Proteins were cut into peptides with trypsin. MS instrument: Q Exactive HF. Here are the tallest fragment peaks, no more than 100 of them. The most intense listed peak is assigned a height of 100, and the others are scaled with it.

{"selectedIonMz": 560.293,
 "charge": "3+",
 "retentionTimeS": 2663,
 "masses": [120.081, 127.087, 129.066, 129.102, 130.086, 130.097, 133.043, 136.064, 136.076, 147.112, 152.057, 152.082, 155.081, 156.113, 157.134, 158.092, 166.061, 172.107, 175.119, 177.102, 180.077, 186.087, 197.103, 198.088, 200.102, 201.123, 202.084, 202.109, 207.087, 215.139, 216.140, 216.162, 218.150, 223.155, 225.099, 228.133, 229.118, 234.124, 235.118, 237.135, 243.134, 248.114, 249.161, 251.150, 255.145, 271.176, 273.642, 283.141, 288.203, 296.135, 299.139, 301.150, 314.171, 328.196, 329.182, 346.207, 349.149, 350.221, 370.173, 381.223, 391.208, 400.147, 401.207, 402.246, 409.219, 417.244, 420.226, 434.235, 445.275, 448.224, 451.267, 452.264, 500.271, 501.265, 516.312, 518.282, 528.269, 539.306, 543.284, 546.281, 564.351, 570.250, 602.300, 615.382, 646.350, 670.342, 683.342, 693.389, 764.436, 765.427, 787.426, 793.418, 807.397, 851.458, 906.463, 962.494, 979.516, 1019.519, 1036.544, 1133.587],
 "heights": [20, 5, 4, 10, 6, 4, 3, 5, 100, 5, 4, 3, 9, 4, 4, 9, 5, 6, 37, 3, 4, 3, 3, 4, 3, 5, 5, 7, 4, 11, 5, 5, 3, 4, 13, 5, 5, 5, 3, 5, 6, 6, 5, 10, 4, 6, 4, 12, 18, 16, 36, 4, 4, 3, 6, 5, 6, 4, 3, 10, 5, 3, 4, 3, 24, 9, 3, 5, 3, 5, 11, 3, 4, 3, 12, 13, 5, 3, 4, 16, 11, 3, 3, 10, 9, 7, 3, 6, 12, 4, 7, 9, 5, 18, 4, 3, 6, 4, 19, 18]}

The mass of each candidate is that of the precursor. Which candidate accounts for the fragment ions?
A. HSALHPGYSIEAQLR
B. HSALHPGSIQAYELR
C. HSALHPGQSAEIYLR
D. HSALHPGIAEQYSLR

C, HSALHPGQSAEIYLR.

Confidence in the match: 0.99
Matched peaks:
ion	m/z
internal PG-28	127.087
imm Y	136.076
internal PG	155.081
y1-17	158.092
y1	175.119
internal GQ	186.087
a2	197.103
b2-18	207.087
internal EI-28	215.139
internal LH-28	223.155
b2	225.099
internal HP	235.118
internal EI	243.134
internal LH	251.150
y2-17	271.176
b5(2+)	273.642
internal PGQ	283.141
y2	288.203
b3	296.135
internal AEI	314.171
internal PGQS	370.173
a4	381.223
b4-18	391.208
b4	409.219
y3-17	434.235
y3	451.267
a5	518.282
b5-18	528.269
b5	546.281
y4	564.351
internal PGQSAE	570.250
y5	693.389
y6	764.436
y7	851.458
y8-17	962.494
y8	979.516
y9-17	1019.519
y9	1036.544
y10	1133.587